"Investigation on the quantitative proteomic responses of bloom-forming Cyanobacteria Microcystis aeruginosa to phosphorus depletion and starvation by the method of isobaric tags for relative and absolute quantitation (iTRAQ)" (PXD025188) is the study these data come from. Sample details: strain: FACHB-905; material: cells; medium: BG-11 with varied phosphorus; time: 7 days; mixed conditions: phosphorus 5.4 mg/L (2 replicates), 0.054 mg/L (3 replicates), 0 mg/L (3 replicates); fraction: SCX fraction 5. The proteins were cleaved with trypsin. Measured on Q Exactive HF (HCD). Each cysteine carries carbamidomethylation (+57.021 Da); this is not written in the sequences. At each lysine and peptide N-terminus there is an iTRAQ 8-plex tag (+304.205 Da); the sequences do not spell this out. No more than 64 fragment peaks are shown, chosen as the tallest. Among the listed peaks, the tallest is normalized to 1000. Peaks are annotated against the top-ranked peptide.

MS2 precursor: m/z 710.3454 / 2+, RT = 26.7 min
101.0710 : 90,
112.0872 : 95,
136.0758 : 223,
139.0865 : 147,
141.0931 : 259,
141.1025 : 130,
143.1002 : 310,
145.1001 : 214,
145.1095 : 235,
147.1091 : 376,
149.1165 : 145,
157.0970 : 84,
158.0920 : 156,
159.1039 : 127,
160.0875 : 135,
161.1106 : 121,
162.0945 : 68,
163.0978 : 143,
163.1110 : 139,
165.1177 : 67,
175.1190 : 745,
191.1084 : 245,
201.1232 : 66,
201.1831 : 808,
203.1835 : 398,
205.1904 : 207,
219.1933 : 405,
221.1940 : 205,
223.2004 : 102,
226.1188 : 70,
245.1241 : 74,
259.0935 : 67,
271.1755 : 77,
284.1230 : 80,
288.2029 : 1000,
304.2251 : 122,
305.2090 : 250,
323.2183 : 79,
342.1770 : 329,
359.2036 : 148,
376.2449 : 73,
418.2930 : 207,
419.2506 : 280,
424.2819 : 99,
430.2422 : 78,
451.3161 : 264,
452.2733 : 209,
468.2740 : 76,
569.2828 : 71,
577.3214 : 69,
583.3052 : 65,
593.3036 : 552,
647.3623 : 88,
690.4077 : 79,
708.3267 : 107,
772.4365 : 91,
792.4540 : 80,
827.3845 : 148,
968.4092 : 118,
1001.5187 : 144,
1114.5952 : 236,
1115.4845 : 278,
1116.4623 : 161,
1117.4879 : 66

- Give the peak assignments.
  175.12 -> y1, 593.30 -> y5, 342.18 -> y3-NH3, 305.21 -> whole tag, 136.08 -> immonium Y, 452.27 -> b1, 158.09 -> y1-NH3, 827.38 -> b4, 359.20 -> y3, 968.41 -> y8, 708.33 -> y6, 424.28 -> a1, 112.09 -> immonium R-NH3, 430.24 -> y4, 245.12 -> y2-NH3

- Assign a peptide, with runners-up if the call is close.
  FMEDYAPSR (0.99)

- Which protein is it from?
  Succinate dehydrogenase flavoprotein subunit (MAE_56250, B0JHN5), residues 263 to 271.

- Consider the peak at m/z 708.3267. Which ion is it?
  m/z 708.3267 is labelled y6, which refers to the last 6 residues (DYAPSR), charge 1+.